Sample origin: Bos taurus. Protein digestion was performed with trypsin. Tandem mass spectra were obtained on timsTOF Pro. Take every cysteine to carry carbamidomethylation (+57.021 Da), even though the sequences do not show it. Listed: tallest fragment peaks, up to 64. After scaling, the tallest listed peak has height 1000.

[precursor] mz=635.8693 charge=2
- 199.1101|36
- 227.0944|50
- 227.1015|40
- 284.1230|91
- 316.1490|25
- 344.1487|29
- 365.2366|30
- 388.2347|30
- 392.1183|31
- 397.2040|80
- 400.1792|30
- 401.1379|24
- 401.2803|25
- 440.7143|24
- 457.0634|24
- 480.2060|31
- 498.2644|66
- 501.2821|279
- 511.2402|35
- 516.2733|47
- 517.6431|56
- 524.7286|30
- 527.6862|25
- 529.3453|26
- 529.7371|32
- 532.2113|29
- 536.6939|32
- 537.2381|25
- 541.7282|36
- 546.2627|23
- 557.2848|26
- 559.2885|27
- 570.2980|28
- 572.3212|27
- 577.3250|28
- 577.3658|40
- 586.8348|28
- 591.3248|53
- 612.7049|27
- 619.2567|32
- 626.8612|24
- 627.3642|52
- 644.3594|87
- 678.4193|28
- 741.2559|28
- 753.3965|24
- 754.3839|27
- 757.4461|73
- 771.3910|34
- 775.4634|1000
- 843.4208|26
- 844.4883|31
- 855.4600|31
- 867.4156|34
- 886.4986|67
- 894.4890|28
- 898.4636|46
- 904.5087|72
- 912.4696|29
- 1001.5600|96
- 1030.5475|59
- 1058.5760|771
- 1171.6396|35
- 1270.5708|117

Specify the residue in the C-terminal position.
K = lysine.

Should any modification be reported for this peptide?
None to report.

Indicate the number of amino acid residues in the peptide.
Number of residues: 12.

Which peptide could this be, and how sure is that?
VLGPEPTGFLLK
Probability: 0.99
Close rivals: n/a

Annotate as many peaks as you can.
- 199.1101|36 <n/a>
- 227.0944|50 <n/a>
- 227.1015|40 <int(PE)>
- 284.1230|91 <int(GPE)>
- 316.1490|25 <n/a>
- 344.1487|29 <n/a>
- 365.2366|30 <n/a>
- 388.2347|30 <y7++>
- 392.1183|31 <n/a>
- 397.2040|80 <int(LGPE)>
- 400.1792|30 <n/a>
- 401.1379|24 <n/a>
- 401.2803|25 <n/a>
- 440.7143|24 <n/a>
- 457.0634|24 <n/a>
- 480.2060|31 <n/a>
- 498.2644|66 <n/a>
- 501.2821|279 <y9++>
- 511.2402|35 <n/a>
- 516.2733|47 <int(PTGFL)>
- 517.6431|56 <n/a>
- 524.7286|30 <n/a>
- 527.6862|25 <n/a>
- 529.3453|26 <n/a>
- 529.7371|32 <n/a>
- 532.2113|29 <n/a>
- 536.6939|32 <n/a>
- 537.2381|25 <n/a>
- 541.7282|36 <n/a>
- 546.2627|23 <n/a>
- 557.2848|26 <n/a>
- 559.2885|27 <n/a>
- 570.2980|28 <n/a>
- 572.3212|27 <n/a>
- 577.3250|28 <y11-H2O++>
- 577.3658|40 <y5>
- 586.8348|28 <n/a>
- 591.3248|53 <n/a>
- 612.7049|27 <n/a>
- 619.2567|32 <n/a>
- 626.8612|24 <p-H2O++>
- 627.3642|52 <p-NH3++>
- 644.3594|87 <n/a>
- 678.4193|28 <y6>
- 741.2559|28 <n/a>
- 753.3965|24 <n/a>
- 754.3839|27 <n/a>
- 757.4461|73 <y7-H2O>
- 771.3910|34 <n/a>
- 775.4634|1000 <y7>
- 843.4208|26 <n/a>
- 844.4883|31 <n/a>
- 855.4600|31 <n/a>
- 867.4156|34 <n/a>
- 886.4986|67 <y8-H2O>
- 894.4890|28 <n/a>
- 898.4636|46 <b9>
- 904.5087|72 <y8>
- 912.4696|29 <n/a>
- 1001.5600|96 <y9>
- 1030.5475|59 <n/a>
- 1058.5760|771 <y10>
- 1171.6396|35 <n/a>
- 1270.5708|117 <n/a>

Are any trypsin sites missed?
No missed sites.

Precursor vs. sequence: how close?
Calc. m/z 635.8739, error -7.3 ppm.

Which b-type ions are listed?
b9.

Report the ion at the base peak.
The peak at m/z 775.4634 is the ion y7, which here means the last 7 residues (PTGFLLK), charge 1+.